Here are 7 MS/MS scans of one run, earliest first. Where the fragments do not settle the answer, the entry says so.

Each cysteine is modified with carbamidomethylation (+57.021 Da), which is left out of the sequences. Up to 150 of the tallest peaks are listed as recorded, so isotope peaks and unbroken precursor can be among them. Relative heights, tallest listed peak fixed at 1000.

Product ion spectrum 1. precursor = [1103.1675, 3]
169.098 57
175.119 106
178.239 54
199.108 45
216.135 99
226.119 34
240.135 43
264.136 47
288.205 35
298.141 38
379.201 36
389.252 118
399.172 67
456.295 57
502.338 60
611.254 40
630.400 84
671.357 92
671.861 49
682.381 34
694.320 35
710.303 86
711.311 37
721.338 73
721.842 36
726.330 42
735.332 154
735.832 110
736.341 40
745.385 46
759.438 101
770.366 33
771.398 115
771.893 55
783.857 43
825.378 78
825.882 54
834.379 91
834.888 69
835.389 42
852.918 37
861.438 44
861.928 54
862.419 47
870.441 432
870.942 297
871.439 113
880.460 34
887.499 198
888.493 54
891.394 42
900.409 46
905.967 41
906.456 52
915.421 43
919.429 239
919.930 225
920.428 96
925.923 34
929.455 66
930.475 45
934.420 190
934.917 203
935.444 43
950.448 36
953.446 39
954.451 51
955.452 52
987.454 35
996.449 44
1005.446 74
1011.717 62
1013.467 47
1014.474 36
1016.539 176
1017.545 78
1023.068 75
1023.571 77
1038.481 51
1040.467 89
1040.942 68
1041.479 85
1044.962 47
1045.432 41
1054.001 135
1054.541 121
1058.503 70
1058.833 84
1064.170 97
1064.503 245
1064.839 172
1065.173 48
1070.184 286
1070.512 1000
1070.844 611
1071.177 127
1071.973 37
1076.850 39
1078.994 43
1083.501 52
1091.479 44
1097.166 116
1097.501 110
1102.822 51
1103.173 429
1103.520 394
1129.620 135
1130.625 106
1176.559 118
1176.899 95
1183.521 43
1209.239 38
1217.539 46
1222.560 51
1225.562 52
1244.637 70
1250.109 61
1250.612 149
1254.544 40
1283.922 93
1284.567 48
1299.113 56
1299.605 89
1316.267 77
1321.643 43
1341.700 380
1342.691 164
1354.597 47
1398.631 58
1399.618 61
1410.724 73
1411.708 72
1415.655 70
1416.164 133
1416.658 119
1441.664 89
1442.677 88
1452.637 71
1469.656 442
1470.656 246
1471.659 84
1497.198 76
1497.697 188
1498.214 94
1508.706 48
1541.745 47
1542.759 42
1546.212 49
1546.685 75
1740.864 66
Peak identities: 175.119 = y_1, 288.205 = y_2, 389.252 = y_3, 502.338 = y_4, 630.400 = y_5, 759.438 = y_6, 887.499 = y_7, 1016.539 = y_8, 1129.620 = y_9, 1244.637 = y_10, 1341.700 = y_11, 671.357 = y_11^2, 1508.706 = y_12, 919.429 = y_15^2, 1299.113 = y_23^2, 1546.212 = y_27^2, 216.135 = b_2, 379.201 = b_3, 298.141 = b_5^2, 710.303 = b_6, 399.172 = b_7^2, 953.446 = b_8, 1183.521 = b_10, 1284.567 = b_11, 1398.631 = b_13, 1469.656 = b_14, 735.332 = b_14^2, 783.857 = b_15^2, 834.379 = b_16^2, 1410.724 = y_12-98, 1541.745 = y_13-98, 771.398 = y_13-98^2, 870.441 = y_15-98^2, 905.967 = y_16-98^2, 1250.109 = y_23-98^2, 1415.655 = y_26-98^2, 1497.198 = y_27-98^2, 199.108 = b_2-17, 1452.637 = b_14-17, 726.330 = b_14-18^2, 825.378 = b_16-18^2, 891.394 = b_17-17^2, 934.420 = b_18-98^2, 1040.467 = b_20-98^2, 1225.562 = b_23-98^2, 1441.664 = a_14, 1070.184 = parent-98^3, 1097.166 = parent-17^3, 169.098 = int. AP, 226.119 = int. GAP, 671.861 = y_11^2 isotope, 711.311 = b_6 isotope, 735.832 = b_14^2 isotope, 771.893 = y_13-98^2 isotope, 825.882 = b_16-18^2 isotope, 834.888 = b_16^2 isotope, 835.389 = b_16^2 2nd isotope, 870.942 = y_15-98^2 isotope, 871.439 = y_15-98^2 2nd isotope, 919.930 = y_15^2 isotope, 920.428 = y_15^2 2nd isotope, 934.917 = b_18-98^2 isotope, 954.451 = b_8 isotope, 955.452 = b_8 2nd isotope, 1017.545 = y_8 isotope, 1070.512 = parent-98^3 isotope, 1070.844 = parent-98^3 2nd isotope, 1071.177 = parent-98^3 3rd isotope, 1097.501 = parent-17^3 isotope, 1130.625 = y_9 isotope, 1250.612 = y_23-98^2 isotope, 1299.605 = y_23^2 isotope, 1416.164 = y_26-98^2 isotope, 1416.658 = y_26-98^2 2nd isotope, 1442.677 = a_14 isotope, 1470.656 = b_14 isotope, 1471.659 = b_14 2nd isotope, 1497.697 = y_27-98^2 isotope, 1542.759 = y_13-98 isotope
Best match: SKYSEDSRETTGGAPTMS[Phospho]PDLEQEQLTIR isolated at M+1
Certainty: 98%

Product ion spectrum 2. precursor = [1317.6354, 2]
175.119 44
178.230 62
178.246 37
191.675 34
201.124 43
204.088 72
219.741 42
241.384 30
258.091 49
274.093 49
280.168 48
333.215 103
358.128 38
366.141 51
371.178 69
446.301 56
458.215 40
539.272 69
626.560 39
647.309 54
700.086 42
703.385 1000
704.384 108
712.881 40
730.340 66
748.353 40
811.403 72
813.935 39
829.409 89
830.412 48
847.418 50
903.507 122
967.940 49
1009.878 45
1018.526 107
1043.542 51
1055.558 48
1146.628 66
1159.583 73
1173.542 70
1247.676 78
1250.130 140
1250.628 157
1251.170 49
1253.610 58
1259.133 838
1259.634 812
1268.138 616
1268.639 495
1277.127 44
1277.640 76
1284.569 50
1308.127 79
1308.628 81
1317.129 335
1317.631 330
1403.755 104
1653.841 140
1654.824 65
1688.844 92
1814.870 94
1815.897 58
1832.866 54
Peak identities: 333.215 = y_3, 446.301 = y_4, 703.385 = y_6, 903.507 = y_8, 1018.526 = y_9, 1146.628 = y_10, 1247.676 = y_11, 1403.755 = y_13, 1173.542 = y_22^2, 201.124 = b_2, 647.309 = b_7, 748.353 = b_8, 847.418 = b_9, 1688.844 = y_16-98, 730.340 = b_8-18, 829.409 = b_9-18, 1832.866 = b_19-98, 1268.138 = parent-98^2, 1308.127 = parent-18^2, 1317.129 = parent^2, 258.091 = int. PC, 371.178 = int. IPC, 704.384 = y_6 isotope, 830.412 = b_9-18 isotope, 1268.639 = parent-98^2 isotope, 1308.628 = parent-18^2 isotope, 1317.631 = parent^2 isotope
Best match: SLSGSTNTVSS[Phospho]EGVTKDSIPCLSVK isolated at M+1
Certainty: 50%
Alternative assignments: SLSGSTNTVS[Phospho]SEGVTKDSIPCLSVK isolated at M+1 (confidence 45%)
The fragments leave the site open.

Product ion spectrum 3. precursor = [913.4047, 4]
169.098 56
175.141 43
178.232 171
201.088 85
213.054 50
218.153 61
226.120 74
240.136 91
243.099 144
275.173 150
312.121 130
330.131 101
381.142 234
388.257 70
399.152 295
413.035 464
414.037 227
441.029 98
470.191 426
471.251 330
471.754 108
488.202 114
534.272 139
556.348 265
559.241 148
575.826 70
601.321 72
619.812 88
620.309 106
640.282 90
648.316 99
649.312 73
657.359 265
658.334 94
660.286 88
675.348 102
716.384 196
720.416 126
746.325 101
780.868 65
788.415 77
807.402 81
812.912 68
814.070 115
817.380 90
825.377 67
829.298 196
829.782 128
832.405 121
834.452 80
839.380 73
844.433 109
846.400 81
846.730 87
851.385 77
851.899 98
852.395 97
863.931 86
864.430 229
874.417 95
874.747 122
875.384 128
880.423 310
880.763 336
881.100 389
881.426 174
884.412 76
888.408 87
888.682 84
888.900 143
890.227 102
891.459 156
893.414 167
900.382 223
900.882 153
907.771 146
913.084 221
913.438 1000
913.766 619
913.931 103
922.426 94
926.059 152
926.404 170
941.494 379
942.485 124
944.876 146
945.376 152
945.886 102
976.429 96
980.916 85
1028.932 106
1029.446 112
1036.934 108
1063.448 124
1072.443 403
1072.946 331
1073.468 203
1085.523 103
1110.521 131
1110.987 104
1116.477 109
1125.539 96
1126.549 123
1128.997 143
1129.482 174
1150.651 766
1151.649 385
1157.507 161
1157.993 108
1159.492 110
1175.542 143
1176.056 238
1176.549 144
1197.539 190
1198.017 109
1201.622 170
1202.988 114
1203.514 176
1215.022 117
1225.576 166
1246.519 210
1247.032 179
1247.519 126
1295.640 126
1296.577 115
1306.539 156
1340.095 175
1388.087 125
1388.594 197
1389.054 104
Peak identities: 218.153 = y_2, 275.173 = y_3, 388.257 = y_4, 556.348 = y_6, 716.384 = y_7, 844.433 = y_9, 941.494 = y_10, 471.251 = y_10^2, 640.282 = y_14^2, 201.088 = b_2, 534.272 = y_12-98^2, 660.286 = y_15-17^2, 648.316 = y_16-98^2, 471.754 = y_10^2 isotope
Best match: AESSAATQS[Phospho]PSVSSSSSGAEPSALGGGGGS[Phospho]PGACPALGAK isolated at M+1
Certainty: 50%
Alternative assignments: AESSAATQSPS[Phospho]VSSSSSGAEPSALGGGGGS[Phospho]PGACPALGAK isolated at M+1 (confidence 10%); AESSAATQSPSVS[Phospho]SSSSGAEPSALGGGGGS[Phospho]PGACPALGAK isolated at M+1 (confidence 5%); AESS[Phospho]AATQSPSVSSSSSGAEPSALGGGGGS[Phospho]PGACPALGAK isolated at M+1 (confidence 5%)
The fragments leave the site open.

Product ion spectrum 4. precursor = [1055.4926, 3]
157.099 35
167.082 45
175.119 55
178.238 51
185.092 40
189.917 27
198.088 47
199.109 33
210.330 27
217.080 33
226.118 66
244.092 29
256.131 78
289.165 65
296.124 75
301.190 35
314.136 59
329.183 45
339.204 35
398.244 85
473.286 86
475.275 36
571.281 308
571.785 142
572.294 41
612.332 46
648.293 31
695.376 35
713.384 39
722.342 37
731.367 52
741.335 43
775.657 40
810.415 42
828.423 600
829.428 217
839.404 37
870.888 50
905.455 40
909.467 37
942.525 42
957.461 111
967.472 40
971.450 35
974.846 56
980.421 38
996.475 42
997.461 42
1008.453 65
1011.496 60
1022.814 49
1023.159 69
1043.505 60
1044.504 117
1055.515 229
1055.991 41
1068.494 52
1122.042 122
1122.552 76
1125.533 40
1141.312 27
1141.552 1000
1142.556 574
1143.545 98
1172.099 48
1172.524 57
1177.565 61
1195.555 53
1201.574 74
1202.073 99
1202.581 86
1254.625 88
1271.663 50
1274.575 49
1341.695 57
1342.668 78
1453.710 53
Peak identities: 175.119 = y_1, 289.165 = y_2, 473.286 = y_4, 731.367 = y_6, 957.461 = y_8, 1044.504 = y_9, 1141.552 = y_10, 571.281 = y_10^2, 1254.625 = y_11, 612.332 = b_6, 713.384 = b_7, 828.423 = b_8, 1143.545 = b_11, 256.131 = b_3-18, 695.376 = b_7-18, 810.415 = b_8-18, 909.467 = b_9-18, 1125.533 = b_11-18, 157.099 = int. PS-28, 167.082 = int. PS-18, 185.092 = int. PS, 199.109 = int. TP, 226.118 = int. PQ, 244.092 = int. DQ, 296.124 = int. PSE-18, 314.136 = int. PSE, 339.204 = int. PQL, 571.785 = y_10^2 isotope, 829.428 = b_8 isotope, 1142.556 = y_10 isotope
Best match: ATTPQLTDVSEDLDQQS[Phospho]LPSEPEEALNR isolated at M+1
Certainty: 75%
Alternative assignments: ATTPQLTDVS[Phospho]EDLDQQSLPSEPEEALNR isolated at M+1 (confidence 10%)
The fragments leave the site open.

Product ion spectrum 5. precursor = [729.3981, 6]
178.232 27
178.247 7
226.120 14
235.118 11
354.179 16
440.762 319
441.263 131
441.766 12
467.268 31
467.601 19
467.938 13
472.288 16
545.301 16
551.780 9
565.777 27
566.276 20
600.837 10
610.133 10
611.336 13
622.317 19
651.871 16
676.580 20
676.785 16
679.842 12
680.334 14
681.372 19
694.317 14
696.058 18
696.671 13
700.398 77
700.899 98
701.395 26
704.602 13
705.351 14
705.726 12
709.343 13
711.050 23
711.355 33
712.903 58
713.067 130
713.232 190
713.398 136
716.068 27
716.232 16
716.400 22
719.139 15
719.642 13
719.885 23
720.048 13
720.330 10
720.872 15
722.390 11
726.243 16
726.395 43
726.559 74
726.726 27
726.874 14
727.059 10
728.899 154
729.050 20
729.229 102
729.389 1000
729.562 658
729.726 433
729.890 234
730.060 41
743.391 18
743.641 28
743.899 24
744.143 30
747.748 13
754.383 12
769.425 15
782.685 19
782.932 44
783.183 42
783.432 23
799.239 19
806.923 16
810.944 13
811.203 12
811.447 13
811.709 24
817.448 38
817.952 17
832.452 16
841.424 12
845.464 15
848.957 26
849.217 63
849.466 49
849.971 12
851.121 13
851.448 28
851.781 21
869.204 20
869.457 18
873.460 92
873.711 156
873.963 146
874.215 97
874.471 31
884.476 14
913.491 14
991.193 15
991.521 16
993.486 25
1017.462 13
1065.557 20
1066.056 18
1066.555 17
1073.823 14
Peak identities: no assignments
Best match: unassigned

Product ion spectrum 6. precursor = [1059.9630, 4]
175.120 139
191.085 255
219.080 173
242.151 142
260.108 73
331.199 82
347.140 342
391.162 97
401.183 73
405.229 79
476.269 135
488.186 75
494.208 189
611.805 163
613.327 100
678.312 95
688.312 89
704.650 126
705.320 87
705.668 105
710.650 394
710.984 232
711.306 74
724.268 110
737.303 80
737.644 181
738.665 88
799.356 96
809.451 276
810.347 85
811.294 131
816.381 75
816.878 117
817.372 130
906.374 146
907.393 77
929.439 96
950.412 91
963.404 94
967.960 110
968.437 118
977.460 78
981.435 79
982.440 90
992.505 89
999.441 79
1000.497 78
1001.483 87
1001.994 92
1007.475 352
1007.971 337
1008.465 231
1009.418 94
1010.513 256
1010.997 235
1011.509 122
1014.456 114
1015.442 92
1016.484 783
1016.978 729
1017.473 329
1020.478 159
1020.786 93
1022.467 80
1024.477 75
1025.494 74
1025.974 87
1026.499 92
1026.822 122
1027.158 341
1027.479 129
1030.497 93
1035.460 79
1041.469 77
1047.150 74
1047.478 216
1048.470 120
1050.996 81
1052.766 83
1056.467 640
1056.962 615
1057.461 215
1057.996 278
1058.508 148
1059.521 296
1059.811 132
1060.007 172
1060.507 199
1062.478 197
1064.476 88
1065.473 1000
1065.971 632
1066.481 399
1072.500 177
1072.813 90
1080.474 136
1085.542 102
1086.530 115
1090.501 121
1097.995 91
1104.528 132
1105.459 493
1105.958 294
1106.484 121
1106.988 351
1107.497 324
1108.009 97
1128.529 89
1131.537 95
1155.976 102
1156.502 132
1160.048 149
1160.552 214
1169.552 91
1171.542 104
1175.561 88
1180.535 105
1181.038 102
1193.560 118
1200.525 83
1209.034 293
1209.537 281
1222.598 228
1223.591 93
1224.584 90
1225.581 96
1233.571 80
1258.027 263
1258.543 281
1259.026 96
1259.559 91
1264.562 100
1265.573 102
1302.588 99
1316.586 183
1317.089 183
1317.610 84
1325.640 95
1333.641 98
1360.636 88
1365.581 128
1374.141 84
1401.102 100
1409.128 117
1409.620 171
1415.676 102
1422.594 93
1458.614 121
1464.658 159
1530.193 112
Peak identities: 175.120 = y_1, 476.269 = y_4, 613.327 = y_5, 809.451 = y_7, 405.229 = y_7^2, 1010.513 = y_9, 1222.598 = y_11, 611.805 = y_11^2, 816.878 = y_14^2, 968.437 = y_17^2, 678.312 = y_18^3, 1065.473 = y_19^2, 710.650 = y_19^3, 1155.976 = y_20^2, 1258.027 = y_22^2, 1365.581 = y_24^2, 1422.594 = y_25^2, 1171.542 = y_32^3, 219.080 = b_2, 347.140 = b_3, 494.208 = b_4, 724.268 = b_6, 811.294 = b_7, 1080.474 = b_10, 1193.560 = b_11, 992.505 = y_9-18, 1458.614 = y_13-18, 967.960 = y_18-98^2, 1016.484 = y_19-98^2, 1056.467 = y_19-18^2, 1106.988 = y_20-98^2, 1180.535 = y_21-98^2, 1209.034 = y_22-98^2, 1316.586 = y_24-98^2, 1409.128 = y_26-98^2, 906.374 = b_8-18, 963.404 = b_9-18, 1062.478 = b_10-18, 1175.561 = b_11-18, 191.085 = a_2, 242.151 = int. LQ, 260.108 = int. MQ, 391.162 = int. QFD, 401.183 = int. QANS, 710.984 = y_19^3 isotope, 1011.509 = y_9 isotope, 1016.978 = y_19-98^2 isotope, 1017.473 = y_19-98^2 2nd isotope, 1056.962 = y_19-18^2 isotope, 1057.461 = y_19-18^2 2nd isotope, 1065.971 = y_19^2 isotope, 1066.481 = y_19^2 2nd isotope, 1107.497 = y_20-98^2 isotope, 1181.038 = y_21-98^2 isotope, 1209.537 = y_22-98^2 isotope, 1223.591 = y_11 isotope, 1224.584 = y_11 2nd isotope, 1225.581 = y_11 3rd isotope, 1317.089 = y_24-98^2 isotope, 1409.620 = y_26-98^2 isotope
Best match: SMQFDDSIGVLQANSQGFT[Phospho]PPGMDRSS[Phospho]PDNSPVHGMLR isolated at M+1
Certainty: 75%
Alternative assignments: SMQFDDSIGVLQANSQGFT[Phospho]PPGMDRS[Phospho]SPDNSPVHGMLR isolated at M+1 (confidence 15%)
The fragments leave the site open.

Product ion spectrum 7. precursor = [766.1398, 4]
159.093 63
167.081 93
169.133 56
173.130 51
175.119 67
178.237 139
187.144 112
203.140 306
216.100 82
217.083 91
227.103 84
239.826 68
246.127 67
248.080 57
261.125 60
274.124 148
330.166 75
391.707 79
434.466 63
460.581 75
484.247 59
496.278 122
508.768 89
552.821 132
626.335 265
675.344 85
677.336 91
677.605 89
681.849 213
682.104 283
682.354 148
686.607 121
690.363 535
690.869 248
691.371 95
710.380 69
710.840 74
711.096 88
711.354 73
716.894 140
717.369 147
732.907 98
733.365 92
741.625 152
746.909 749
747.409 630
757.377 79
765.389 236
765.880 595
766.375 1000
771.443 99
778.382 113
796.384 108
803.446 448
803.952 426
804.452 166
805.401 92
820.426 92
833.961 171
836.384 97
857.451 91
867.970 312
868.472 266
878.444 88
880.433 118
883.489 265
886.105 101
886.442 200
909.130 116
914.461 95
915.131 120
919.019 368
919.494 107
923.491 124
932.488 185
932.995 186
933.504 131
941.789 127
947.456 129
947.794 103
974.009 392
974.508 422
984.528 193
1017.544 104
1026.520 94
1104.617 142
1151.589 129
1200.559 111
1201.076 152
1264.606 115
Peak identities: 203.140 = y_2, 508.768 = y_9^2, 274.124 = b_2, 878.444 = b_7, 496.278 = b_8^2, 1104.617 = b_9, 552.821 = b_9^2, 626.335 = b_10^2, 690.363 = b_11^2, 460.581 = b_11^3, 746.909 = b_12^2, 803.446 = b_13^2, 867.970 = b_14^2, 932.488 = b_15^2, 1200.559 = b_19^2, 1264.606 = b_20^2, 886.105 = b_21^3, 681.849 = b_11-17^2, 923.491 = b_15-18^2, 974.009 = b_16-98^2, 1151.589 = b_19-98^2, 246.127 = a_2, 765.880 = parent^4, 227.103 = int. PE, 261.125 = int. IM[Oxidation], 682.354 = b_11-17^2 isotope, 690.869 = b_11^2 isotope, 691.371 = b_11^2 2nd isotope, 747.409 = b_12^2 isotope, 803.952 = b_13^2 isotope, 804.452 = b_13^2 2nd isotope, 868.472 = b_14^2 isotope, 886.442 = b_21^3 isotope, 932.995 = b_15^2 isotope, 933.504 = b_15^2 2nd isotope, 974.508 = b_16-98^2 isotope
Best match: ICKPLHELIM[Oxidation]QLLEET[Phospho]PEEKQTTIA isolated at M+1
Certainty: 98%

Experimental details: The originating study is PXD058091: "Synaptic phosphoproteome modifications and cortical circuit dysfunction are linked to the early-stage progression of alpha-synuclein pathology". Derived from Mus musculus. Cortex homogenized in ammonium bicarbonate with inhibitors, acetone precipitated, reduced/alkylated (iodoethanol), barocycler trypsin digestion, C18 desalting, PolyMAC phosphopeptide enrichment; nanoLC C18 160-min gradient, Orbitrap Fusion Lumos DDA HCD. Protease for the digest: trypsin. The fragmentation method was HCD, and the measurements were made on Orbitrap Fusion Lumos.